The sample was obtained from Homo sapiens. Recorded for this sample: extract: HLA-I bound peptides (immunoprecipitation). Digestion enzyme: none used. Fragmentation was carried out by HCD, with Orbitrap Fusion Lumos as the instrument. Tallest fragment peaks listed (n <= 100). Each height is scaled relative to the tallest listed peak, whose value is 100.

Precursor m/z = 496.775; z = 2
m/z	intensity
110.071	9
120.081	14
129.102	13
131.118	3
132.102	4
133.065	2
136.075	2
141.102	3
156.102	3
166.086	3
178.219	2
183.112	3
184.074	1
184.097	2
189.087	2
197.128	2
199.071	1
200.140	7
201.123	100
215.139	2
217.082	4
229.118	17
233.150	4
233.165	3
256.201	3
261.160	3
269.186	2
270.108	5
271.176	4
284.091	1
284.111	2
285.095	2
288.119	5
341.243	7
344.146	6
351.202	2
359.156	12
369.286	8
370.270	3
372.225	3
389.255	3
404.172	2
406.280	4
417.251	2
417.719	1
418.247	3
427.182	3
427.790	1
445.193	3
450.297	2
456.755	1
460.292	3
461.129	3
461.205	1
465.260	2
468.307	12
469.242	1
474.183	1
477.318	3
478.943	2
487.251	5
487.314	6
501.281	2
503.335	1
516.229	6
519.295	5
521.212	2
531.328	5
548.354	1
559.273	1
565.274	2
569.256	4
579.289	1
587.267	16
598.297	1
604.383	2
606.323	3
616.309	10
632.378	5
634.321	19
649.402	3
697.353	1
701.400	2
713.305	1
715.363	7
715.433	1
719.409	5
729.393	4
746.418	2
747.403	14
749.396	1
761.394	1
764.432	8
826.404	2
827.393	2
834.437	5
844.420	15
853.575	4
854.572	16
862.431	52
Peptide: DIDTAAKFI-(-0.98) - 99%
Molecular formula: C45H73N11O14
Share of listed intensity explained: 62%
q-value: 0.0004
Measured neutral mass: 991.535 Da
Residues the ladder does not order: D1-I2
Matched peaks: F immonium 120.081; y1 131.118; internal DT-28 189.087; internal DT-18 199.071; internal AK 200.140; a2 201.123; internal DT 217.082; b2 229.118; internal DTA-18 270.108; internal AAK 271.176; internal DTA 288.119; b3 344.146; internal DTAA 359.156; internal TAAK 372.225; y3-17 389.255; y3 406.280; internal AAKF 418.247; b4-18 427.182; b4 445.193; y4-17 460.292; y4 477.318; b5 516.229; y5-17 531.328; y5 548.354; a6 559.273; b6-18 569.256; b6 587.267; y6-17 632.378; y6 649.402; b7-18 697.353; b7 715.363; y7-18 746.418; y7-17 747.403; y7 764.432; a8 834.437; b8-18 844.420; b8 862.431